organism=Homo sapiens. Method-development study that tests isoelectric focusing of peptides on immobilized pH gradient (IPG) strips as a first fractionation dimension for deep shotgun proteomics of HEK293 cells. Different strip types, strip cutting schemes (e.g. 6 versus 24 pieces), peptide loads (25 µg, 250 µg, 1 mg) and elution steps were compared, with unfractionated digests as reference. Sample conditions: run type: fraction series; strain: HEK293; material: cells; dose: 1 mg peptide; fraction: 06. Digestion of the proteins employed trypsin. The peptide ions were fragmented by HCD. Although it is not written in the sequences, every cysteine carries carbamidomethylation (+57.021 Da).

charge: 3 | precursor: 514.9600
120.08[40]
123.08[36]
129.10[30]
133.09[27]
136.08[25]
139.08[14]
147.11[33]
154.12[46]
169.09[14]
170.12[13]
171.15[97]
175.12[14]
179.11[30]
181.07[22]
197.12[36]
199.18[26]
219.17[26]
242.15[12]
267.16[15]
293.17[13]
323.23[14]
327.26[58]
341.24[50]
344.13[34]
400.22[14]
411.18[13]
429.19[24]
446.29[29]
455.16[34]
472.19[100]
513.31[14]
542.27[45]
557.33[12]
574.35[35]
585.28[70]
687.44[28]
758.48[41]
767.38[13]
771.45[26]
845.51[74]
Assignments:
129.10 → y1-H2O
136.08 → imm(Y)
147.11 → y1
181.07 → b1
242.15 → internal-QL
344.13 → b2
446.29 → y4
455.16 → b3-NH3
472.19 → b3
574.35 → y5
585.28 → b4
687.44 → y6
758.48 → y7
767.38 → b6-H2O
845.51 → y8
Rank 1: [Carbamyl]-HYQLLSALQSLVK
Chance of being right: 99%
Chemical formula: C70H115N19O20
Monoisotopic mass: 1541.8566 Da
Explained intensity: 45%
Bonds covered: 10 of 12
Observed mass: 1541.858 Da
Order not shown by the fragments: S10-V12